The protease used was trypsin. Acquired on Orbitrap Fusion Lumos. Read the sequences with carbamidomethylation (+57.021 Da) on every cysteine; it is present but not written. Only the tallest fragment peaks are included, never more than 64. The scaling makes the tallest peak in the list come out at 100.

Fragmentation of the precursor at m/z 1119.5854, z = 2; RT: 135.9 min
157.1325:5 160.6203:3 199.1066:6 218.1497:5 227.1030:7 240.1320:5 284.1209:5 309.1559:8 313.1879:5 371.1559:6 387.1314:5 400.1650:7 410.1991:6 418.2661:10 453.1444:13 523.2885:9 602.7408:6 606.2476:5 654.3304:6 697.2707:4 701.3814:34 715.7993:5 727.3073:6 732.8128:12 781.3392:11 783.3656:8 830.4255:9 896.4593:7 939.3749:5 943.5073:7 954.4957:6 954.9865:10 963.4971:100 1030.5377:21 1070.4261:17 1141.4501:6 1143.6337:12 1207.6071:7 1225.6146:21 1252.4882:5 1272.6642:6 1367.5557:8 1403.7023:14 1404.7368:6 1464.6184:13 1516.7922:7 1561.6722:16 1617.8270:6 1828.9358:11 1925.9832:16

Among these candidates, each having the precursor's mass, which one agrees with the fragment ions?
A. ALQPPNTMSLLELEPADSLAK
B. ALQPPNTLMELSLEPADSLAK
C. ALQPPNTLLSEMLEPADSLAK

Choice B, ALQPPNTLMELSLEPADSLAK.

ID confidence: confident
Fragment ions: a(2) = 157.1325, internal-EP-CO = 199.1066, y(2) = 218.1497, internal-EP = 227.1030, internal-PPN = 309.1559, b(3) = 313.1879, internal-PADS = 371.1559, y(4) = 418.2661, internal-PPNTL = 523.2885, internal-PPNTLM = 654.3304, y(7) = 701.3814, y(8) = 830.4255, y(9) = 943.5073, y(18)-H2O++ = 954.4957, y(18)-NH3++ = 954.9865, y(18)++ = 963.4971, y(10) = 1030.5377, y(11) = 1143.6337, y(12) = 1272.6642, y(13) = 1403.7023, y(14) = 1516.7922, y(15) = 1617.8270, y(17) = 1828.9358, y(18) = 1925.9832